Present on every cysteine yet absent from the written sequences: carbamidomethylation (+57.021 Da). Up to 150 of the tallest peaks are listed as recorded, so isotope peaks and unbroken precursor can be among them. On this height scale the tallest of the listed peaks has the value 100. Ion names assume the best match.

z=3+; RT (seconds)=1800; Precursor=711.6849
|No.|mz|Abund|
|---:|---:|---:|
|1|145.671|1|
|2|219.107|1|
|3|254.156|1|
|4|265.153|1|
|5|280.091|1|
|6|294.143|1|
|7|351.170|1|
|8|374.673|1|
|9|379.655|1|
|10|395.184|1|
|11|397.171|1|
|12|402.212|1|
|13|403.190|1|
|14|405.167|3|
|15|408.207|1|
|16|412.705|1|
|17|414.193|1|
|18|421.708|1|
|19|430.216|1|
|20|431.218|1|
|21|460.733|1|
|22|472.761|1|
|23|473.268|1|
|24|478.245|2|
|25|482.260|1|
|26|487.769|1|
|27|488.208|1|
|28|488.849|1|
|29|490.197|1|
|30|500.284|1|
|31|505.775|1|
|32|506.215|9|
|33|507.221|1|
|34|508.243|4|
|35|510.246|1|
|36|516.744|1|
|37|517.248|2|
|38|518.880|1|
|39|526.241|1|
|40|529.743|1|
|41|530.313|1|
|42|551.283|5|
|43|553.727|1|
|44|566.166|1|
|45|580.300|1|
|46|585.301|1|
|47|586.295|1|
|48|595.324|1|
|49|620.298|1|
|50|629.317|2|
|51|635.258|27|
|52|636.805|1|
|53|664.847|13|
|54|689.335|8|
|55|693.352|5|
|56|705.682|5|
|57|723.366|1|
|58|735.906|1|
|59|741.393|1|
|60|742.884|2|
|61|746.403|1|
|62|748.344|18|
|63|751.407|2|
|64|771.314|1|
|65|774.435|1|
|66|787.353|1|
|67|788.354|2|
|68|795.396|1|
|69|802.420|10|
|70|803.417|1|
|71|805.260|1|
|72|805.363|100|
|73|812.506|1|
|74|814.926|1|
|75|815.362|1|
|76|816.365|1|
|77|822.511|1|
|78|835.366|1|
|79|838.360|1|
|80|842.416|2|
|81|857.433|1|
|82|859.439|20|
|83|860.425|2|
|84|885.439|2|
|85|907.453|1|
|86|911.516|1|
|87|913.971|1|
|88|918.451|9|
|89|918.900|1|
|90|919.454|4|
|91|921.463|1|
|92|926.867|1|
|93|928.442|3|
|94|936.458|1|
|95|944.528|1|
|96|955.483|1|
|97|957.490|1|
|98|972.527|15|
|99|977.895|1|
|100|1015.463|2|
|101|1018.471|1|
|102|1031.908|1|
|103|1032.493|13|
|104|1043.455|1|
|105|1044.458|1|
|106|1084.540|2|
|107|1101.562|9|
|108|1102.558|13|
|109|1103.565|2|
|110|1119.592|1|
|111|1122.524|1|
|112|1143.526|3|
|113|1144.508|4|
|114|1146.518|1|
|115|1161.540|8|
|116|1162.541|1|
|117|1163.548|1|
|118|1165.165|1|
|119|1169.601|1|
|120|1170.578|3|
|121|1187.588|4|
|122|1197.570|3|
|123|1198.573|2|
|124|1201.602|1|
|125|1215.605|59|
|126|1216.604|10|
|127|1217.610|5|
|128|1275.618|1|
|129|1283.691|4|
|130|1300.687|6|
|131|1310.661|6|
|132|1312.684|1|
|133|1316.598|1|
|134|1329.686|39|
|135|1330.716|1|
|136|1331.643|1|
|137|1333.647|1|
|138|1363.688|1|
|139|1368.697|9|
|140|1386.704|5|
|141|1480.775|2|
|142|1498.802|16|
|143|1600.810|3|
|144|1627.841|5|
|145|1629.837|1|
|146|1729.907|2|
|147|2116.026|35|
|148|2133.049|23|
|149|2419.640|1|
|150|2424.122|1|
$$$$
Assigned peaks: 405.167 -> y3, 506.215 -> y4, 635.258 -> y5, 748.344 -> y6, 374.673 -> y6²⁺, 805.363 -> y7, 403.190 -> y7²⁺, 918.451 -> y8, 1032.493 -> y9, 516.744 -> y9²⁺, 1161.540 -> y10, 1331.643 -> y12, 254.156 -> b2, 689.335 -> b6, 802.420 -> b7, 859.439 -> b8, 430.216 -> b8²⁺, 972.527 -> b9, 1101.562 -> b10, 551.283 -> b10²⁺, 1215.605 -> b11, 664.847 -> b12²⁺, 693.352 -> b13²⁺, 1498.802 -> b14, 1627.841 -> b15, 488.208 -> y4-H2O, 787.353 -> y7-H2O, 788.354 -> y7-NH3, 1015.463 -> y9-NH3, 508.243 -> y9-NH3²⁺, 1143.526 -> y10-H2O, 1144.508 -> y10-NH3, 842.416 -> b8-NH3, 421.708 -> b8-NH3²⁺, 955.483 -> b9-NH3, 478.245 -> b9-NH3²⁺, 1084.540 -> b10-NH3, 1310.661 -> b12-H2O, 1368.697 -> b13-NH3, 1480.775 -> b14-H2O, 741.393 -> b14-NH3²⁺, 944.528 -> a9, 705.682 -> parent-H2O³⁺, 2133.049 -> parent, 414.193 -> GLEN internal, 507.221 -> y4 iso1, 803.417 -> b7 iso1, 919.454 -> y8 iso1, 1162.541 -> y10 iso1, 1163.548 -> y10 iso2, 1216.604 -> b11 iso1, 1217.610 -> b11 iso2
Interpretation: RPYTNGLGLENIGLETDDR
How sure: 0.99
Chemical formula: C90H145N27O33
Monoisotopic mass: 2132.0498 Da
Matched intensity: 70%
Bonds covered: 12 of 18
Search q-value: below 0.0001
Source protein: Dihydrolipoyl dehydrogenase (PDIGIT_LOCUS8031, A0A9W4XRK9)
Protein positions: 318-336
Neutral mass: 2132.033 Da

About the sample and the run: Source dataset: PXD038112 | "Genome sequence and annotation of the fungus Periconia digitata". The biological material was derived from Periconia digitata. Conditions of this sample: strain: Y3 (CNCM I-4278); material: mycelium. Peptides were produced with trypsin as the protease. Measured on timsTOF Pro.